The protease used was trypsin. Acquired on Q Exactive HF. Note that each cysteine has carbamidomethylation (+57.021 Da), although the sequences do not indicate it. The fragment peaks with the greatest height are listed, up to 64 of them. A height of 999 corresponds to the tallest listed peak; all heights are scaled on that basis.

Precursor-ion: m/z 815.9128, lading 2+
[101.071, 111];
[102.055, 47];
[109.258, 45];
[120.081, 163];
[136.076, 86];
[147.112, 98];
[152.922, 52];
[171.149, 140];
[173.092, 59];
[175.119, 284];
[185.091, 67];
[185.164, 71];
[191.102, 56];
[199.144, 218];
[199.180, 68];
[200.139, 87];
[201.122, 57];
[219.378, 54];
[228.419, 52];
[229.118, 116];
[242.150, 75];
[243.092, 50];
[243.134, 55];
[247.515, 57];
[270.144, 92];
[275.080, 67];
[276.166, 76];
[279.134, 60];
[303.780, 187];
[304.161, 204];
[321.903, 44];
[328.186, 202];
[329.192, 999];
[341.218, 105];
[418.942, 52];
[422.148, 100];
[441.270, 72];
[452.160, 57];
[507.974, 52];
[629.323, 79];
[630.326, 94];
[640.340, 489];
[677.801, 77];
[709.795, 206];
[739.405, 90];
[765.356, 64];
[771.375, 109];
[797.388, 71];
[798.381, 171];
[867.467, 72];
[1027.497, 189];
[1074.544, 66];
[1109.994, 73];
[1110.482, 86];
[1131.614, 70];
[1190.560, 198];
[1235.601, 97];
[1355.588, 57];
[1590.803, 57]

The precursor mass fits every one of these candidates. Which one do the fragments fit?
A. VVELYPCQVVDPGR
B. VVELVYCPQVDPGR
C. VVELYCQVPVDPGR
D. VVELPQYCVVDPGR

Selected: C, VVELYCQVPVDPGR. b and y ion matches: 7 for A, 6 for B, 10 for C and 6 for D.

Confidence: 90%
Peak labels: 175.119 y1 +R | 329.192 y3 +PG | 640.340 y6 +PVD | 739.405 y7 +V | 867.467 y8 +Q | 1027.497 y9 +C | 1190.560 y10 +Y | 199.144 b2 +VV | 328.186 b3 +E | 441.270 b4 +L | 171.149 a2 | 201.122 int VE-CO | 229.118 int VE | 243.134 int EL | 452.160 int YCQ | 101.071 immonium Q | 102.055 immonium E | 136.076 immonium Y